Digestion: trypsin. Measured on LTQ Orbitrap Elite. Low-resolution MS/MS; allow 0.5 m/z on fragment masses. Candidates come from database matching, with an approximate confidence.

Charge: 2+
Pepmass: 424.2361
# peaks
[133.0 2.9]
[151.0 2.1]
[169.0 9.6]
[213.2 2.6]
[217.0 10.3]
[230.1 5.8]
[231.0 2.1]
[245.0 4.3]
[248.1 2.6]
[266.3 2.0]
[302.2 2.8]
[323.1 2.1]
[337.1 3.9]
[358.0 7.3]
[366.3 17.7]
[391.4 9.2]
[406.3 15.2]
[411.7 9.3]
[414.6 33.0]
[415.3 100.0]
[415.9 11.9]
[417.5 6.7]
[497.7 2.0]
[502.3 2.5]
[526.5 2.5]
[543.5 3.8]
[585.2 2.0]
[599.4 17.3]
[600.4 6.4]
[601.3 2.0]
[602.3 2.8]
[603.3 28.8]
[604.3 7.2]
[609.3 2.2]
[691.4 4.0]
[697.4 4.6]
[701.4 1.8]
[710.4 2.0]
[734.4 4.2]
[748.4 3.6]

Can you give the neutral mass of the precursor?
846.458 Da = 2 × (m/z − 1.00728).

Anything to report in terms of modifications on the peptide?
Yes; a SILAC label on K7.

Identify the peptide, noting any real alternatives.
1. LMTHVDK[Label:2H(4)] [99%]

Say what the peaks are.
151.0 -> y1 | 217.0 -> a2 | 245.0 -> b2 | 248.1 -> y2-H2O | 266.3 -> y2 | 302.2 -> y5++ | 415.3 -> precursor-H2O++ | 502.3 -> y4 | 585.2 -> y5-H2O | 603.3 -> y5 | 604.3 -> y5 isotope | 697.4 -> b6 | 734.4 -> y6